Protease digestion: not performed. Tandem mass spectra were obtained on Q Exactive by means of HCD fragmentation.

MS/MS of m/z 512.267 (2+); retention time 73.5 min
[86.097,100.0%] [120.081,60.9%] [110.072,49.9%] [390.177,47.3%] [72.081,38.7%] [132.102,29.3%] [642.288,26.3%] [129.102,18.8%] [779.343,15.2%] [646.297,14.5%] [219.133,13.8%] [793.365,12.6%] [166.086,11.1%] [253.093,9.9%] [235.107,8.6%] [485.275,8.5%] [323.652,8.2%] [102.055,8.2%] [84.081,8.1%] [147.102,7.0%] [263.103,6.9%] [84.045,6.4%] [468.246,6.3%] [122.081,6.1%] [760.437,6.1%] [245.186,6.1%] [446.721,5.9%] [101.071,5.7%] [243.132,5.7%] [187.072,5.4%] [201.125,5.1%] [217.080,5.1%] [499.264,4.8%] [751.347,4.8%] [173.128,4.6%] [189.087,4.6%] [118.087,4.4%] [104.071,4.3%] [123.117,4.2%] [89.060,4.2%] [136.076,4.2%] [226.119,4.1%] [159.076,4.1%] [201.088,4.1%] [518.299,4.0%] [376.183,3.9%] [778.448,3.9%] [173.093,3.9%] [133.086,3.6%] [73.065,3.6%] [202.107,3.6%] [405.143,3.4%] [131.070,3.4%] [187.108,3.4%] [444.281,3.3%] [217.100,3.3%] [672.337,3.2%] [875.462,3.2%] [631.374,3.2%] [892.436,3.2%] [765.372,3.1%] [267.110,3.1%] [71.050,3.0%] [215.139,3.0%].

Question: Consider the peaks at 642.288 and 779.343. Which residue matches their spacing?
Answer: The residue mass of histidine (H) is 137.059, which matches the gap of 137.055.

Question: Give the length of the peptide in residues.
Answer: The peptide has 8 residues.

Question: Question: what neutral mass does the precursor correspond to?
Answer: 1022.519 Da. Working: subtract the proton mass 1.00728 from the m/z, then multiply by 2.

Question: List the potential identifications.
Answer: HDFIEHIL
P(correct): 90%

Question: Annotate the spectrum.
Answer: 84.05 = imm(E-H2O), 86.10 = imm(L/I), 102.06 = imm(E), 110.07 = imm(H), 120.08 = imm(F), 132.10 = y1, 215.14 = int IE-CO, 235.11 = int DF-CO, 243.13 = int IE, 245.19 = y2, 253.09 = b2, 263.10 = int DF, 267.11 = int EH, 390.18 = b6++, 446.72 = b7++, 642.29 = b5, 751.35 = a6, 779.34 = b6, 892.44 = b7

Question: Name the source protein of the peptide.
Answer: G1/S-specific cyclin-D2 (CCND2, P30279), residues 157 to 164.

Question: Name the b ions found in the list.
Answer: b2, b5, b6 and b7.

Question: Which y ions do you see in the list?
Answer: y1 and y2.

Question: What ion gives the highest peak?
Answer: m/z 86.097 is assigned as imm(L/I), that is, the immonium ion of leucine or isoleucine.